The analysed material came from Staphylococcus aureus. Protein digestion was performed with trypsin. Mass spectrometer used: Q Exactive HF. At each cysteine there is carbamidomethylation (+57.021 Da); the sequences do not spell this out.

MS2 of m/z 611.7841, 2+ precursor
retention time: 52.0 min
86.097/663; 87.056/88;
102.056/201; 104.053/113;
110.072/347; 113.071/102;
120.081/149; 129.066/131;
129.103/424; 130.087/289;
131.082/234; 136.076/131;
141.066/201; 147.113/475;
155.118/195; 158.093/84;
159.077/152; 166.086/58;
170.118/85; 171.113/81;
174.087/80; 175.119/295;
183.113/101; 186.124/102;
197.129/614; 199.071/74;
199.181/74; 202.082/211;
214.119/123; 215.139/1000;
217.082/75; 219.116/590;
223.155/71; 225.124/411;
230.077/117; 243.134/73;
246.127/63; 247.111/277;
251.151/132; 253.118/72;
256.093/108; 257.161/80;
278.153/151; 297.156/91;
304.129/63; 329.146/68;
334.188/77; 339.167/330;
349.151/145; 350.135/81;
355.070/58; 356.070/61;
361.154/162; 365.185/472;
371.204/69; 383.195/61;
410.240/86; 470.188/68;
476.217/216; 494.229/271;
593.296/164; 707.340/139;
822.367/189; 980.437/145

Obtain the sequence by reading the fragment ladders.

With m/z 611.7841 and charge 2+, the precursor has a neutral mass of 1221.554 Da.

y series read C-terminus first; origin at water plus a proton (19.018):
y1 147.113: +128.095 = K
y2 278.153: +131.040 = M
y3 365.185: +87.032 = S
y4 494.229: +129.044 = E
y5 593.296: +99.067 = V
y6 707.340: +114.044 = N
y7 822.367: +115.027 = D
y9 980.437: +158.070 = a gap consistent with A + S, or G + T
Going from the last y ion to the whole peptide (MH+): 242.12 = a gap consistent with E + L/I, or K + N

Sequence with mass gaps: <gap 242.12><gap 158.070>DNVESMK.

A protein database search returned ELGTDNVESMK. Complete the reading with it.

242.12 = EL (calculated 242.127)
158.070 = GT (calculated 158.069)
Peptide mass: 1221.555 Da (calculated).

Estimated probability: 99%
Ions assigned: {"y1+": 147.113, "y2+": 278.153, "y3+": 365.185, "y4+": 494.229, "y5+": 593.296, "y6+": 707.340, "y7+": 822.367, "y9+": 980.437, "b2+": 243.134, "y1-H2O+": 129.103, "y1-NH3+": 130.087, "y4-H2O+": 476.217, "b2-H2O+": 225.124, "b4-H2O+": 383.195, "a1+": 102.056, "a2+": 215.139, "int(GT-CO)": 131.082, "int(GT-H2O)": 141.066, "int(GT)": 159.077, "int(LG)": 171.113, "int(NV-CO)": 186.124, "int(TD-H2O)": 199.071, "int(DN-CO)": 202.082, "int(NV)": 214.119, "int(TD)": 217.082, "int(DN)": 230.077, "int(DNV)": 329.146, "Imm-L/I": 86.097, "Imm-N": 87.056, "Imm-M": 104.053}